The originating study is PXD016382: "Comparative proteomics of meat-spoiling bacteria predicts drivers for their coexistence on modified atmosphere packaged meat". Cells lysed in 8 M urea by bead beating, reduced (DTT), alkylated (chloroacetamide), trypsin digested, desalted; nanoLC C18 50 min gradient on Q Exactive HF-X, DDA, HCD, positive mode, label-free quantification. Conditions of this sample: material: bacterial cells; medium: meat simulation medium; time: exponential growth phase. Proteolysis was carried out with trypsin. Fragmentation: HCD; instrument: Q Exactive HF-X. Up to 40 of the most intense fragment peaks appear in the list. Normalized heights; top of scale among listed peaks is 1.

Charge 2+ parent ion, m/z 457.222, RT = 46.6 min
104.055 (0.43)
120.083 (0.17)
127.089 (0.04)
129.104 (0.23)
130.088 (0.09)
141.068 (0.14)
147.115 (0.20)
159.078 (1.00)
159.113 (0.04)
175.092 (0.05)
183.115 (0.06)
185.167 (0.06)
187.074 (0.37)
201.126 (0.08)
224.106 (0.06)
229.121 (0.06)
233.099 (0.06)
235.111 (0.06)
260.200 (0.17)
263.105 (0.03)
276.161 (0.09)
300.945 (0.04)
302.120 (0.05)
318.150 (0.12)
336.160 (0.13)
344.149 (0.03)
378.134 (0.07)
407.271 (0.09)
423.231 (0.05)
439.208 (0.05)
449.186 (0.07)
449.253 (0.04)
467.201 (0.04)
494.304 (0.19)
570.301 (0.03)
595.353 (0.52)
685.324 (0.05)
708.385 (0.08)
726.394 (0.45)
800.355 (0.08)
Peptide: LDDFFKE, 90%
Calculated monoisotopic mass: 912.4229 Da
Cleavages seen: 5 of 6
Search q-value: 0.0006
Order taken from the database: K6-E7
Interpreted peaks: 276.161 y(2); 423.231 y(3); 570.301 y(4); 685.324 y(5); 800.355 y(6); 229.121 b(2); 344.149 b(3); 201.126 a(2); 120.083 F immonium
Looks chimeric with: DAMTSFIK, charge 2, m/z 456.73; its peaks: 147.115 y(1); 187.074 b(2); 260.200 y(2); 407.271 y(3); 494.304 y(4); 595.353 y(5); 726.394 y(6)